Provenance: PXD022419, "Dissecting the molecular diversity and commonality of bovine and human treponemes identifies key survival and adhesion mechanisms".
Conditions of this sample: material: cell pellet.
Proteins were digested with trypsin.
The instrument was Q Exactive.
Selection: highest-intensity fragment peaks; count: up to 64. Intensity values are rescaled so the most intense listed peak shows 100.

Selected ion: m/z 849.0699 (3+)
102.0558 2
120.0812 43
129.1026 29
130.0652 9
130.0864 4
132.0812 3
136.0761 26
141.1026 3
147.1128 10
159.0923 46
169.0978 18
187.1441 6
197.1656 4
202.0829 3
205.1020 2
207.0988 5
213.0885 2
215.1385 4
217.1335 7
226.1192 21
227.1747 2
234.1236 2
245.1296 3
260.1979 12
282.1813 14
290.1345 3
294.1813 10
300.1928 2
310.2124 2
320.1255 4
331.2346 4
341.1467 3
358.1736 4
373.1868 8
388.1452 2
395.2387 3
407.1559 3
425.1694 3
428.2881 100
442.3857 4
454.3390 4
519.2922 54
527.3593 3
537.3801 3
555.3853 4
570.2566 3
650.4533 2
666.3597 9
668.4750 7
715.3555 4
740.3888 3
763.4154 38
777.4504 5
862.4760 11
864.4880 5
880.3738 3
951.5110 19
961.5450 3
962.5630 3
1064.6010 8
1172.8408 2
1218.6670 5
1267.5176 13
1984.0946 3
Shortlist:
#1 KDNPDFYNSGEWMVVPFPQFK (prob. 99%)
Mods: none
Chemical formula: C120H165N27O33S
Mass error: +3.7 ppm
Share of listed intensity explained: 55%
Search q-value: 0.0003
Protein: ABC transporter substrate-binding protein (HMPREF9195_00521, A0AA87NSU5)
Residues whose order the peaks leave open: K1-N3, P4-D5, F6-Y7, N8-E11, W12-M13, P18-Q19
Matched peaks:
102.0558 2 imm E
120.0812 43 imm F
129.1026 29 y1-H2O
130.0652 9 ?
130.0864 4 y1-NH3
132.0812 3 ?
136.0761 26 imm Y
141.1026 3 ?
147.1128 10 y1
159.0923 46 imm W
169.0978 18 ?
187.1441 6 ?
197.1656 4 ?
202.0829 3 int(NS)
205.1020 2 ?
207.0988 5 ?
213.0885 2 int(PD)
215.1385 4 ?
217.1335 7 int(PF-CO)
226.1192 21 b2-H2O
227.1747 2 ?
234.1236 2 ?
245.1296 3 int(PF)
260.1979 12 ?
282.1813 14 ?
290.1345 3 ?
294.1813 10 y2
300.1928 2 ?
310.2124 2 ?
320.1255 4 ?
331.2346 4 ?
341.1467 3 b3-NH3
358.1736 4 b3
373.1868 8 int(FPQ)
388.1452 2 int(NSGE)
395.2387 3 ?
407.1559 3 ?
425.1694 3 ?
428.2881 100 ?
442.3857 4 ?
454.3390 4 ?
519.2922 54 y4
527.3593 3 ?
537.3801 3 ?
555.3853 4 ?
570.2566 3 b5
650.4533 2 ?
666.3597 9 y5
668.4750 7 ?
715.3555 4 ?
740.3888 3 ?
763.4154 38 y6
777.4504 5 ?
862.4760 11 y7
864.4880 5 ?
880.3738 3 b7
951.5110 19 ?
961.5450 3 y8
962.5630 3 ?
1064.6010 8 ?
1172.8408 2 ?
1218.6670 5 ?
1267.5176 13 b11
1984.0946 3 ?